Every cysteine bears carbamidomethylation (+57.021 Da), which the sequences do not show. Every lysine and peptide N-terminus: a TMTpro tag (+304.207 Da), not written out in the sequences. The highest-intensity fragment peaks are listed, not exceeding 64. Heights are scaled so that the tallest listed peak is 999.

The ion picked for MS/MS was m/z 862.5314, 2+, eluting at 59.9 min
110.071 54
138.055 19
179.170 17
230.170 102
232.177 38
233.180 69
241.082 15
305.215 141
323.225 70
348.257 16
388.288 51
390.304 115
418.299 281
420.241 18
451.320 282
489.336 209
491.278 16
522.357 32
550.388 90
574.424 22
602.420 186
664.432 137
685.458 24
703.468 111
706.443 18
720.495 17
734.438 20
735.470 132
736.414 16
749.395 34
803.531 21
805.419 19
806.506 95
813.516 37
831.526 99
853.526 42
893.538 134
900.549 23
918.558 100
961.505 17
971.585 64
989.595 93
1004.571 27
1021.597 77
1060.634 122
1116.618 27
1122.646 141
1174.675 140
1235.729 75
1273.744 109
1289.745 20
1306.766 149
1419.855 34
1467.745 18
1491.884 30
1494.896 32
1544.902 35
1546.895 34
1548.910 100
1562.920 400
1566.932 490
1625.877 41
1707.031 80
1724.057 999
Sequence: IALTQSAANVK
Confidence: 99%
Other candidates: -
Modifications: only the fixed ones | Precursor error: -0.4 ppm | Bonds covered: 10 of 10 | Source protein: Homer protein homolog 2 (Homer2, O88801) | Residues: 171-181 | Organism: Rattus norvegicus
Explained peaks:
110.071 54 ?
138.055 19 ?
179.170 17 ?
230.170 102 ?
232.177 38 ?
233.180 69 ?
241.082 15 ?
305.215 141 cleaved tag
323.225 70 ?
348.257 16 ?
388.288 51 ?
390.304 115 a1
418.299 281 b1
420.241 18 ?
451.320 282 y1
489.336 209 b2
491.278 16 ?
522.357 32 ?
550.388 90 y2
574.424 22 a3
602.420 186 b3
664.432 137 y3
685.458 24 b4-H2O
703.468 111 b4
706.443 18 ?
720.495 17 ?
734.438 20 ?
735.470 132 y4
736.414 16 ?
749.395 34 ?
803.531 21 a5
805.419 19 ?
806.506 95 y5
813.516 37 b5-H2O
831.526 99 b5
853.526 42 prec-H2O^2+
893.538 134 y6
900.549 23 b6-H2O
918.558 100 b6
961.505 17 ?
971.585 64 b7-H2O
989.595 93 b7
1004.571 27 y7-NH3
1021.597 77 y7
1060.634 122 b8
1116.618 27 ?
1122.646 141 y8
1174.675 140 b9
1235.729 75 y9
1273.744 109 b10
1289.745 20 y10-NH3
1306.766 149 y10
1419.855 34 ?
1467.745 18 ?
1491.884 30 ?
1494.896 32 ?
1544.902 35 ?
1546.895 34 ?
1548.910 100 ?
1562.920 400 ?
1566.932 490 ?
1625.877 41 ?
1707.031 80 ?
1724.057 999 prec

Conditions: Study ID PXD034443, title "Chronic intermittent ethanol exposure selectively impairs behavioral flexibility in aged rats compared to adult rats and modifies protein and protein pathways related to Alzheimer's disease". Taxonomy: Rattus norvegicus. Sample conditions: material: hippocampus; time: aged (70 weeks old at start); tmt mix: ethanol gavage and water gavage rats; fraction: 16. The proteins were cleaved with trypsin. These spectra were measured on Q Exactive HF.